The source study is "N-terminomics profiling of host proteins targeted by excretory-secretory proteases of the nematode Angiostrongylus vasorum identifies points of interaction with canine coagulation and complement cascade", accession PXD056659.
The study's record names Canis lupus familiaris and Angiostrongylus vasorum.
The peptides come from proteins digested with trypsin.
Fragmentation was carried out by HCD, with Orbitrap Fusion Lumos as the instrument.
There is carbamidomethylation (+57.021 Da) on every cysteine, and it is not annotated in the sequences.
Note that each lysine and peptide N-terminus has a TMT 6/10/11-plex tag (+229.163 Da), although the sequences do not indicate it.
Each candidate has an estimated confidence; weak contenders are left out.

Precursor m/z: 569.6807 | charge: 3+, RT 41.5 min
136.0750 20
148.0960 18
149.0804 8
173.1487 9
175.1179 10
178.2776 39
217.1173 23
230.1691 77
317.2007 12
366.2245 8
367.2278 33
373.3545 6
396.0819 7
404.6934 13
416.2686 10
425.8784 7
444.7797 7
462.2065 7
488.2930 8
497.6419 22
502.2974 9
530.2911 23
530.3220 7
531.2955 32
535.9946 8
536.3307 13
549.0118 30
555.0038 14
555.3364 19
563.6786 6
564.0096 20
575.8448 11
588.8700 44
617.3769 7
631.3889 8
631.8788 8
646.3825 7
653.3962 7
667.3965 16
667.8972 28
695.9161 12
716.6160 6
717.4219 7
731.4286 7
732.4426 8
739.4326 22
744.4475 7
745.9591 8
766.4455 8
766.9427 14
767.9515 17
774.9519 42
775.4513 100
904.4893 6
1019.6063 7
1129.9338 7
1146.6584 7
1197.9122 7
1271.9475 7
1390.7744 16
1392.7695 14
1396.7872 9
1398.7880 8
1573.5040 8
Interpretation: SVDKSTGKPT
Conf.: firm
Modifications: only the fixed ones
Elemental formula: C66[13C]12H134N15[15N]3O23
Precursor mass error: +1.2 ppm
Bond coverage: 7 of 9
Observed mass: 1706.020 Da
Termini: one end was not made by the enzyme
Order not shown by the fragments: G7-K8, P9-T10
Peak identities:
| m/z | ion |
|---|---|
| 217.12 | y2 |
| 631.39 | y4 |
| 732.44 | y5 |
| 588.87 | y7^2 |
| 646.38 | y8^2 |
| 695.92 | y9^2 |
| 317.20 | b1 |
| 416.27 | b2 |
| 531.30 | b3 |
| 444.78 | b4^2 |
| 488.29 | b5^2 |
| 745.96 | b8^2 |
| 563.68 | precursor-18^3 |
| 230.17 | cleaved tag |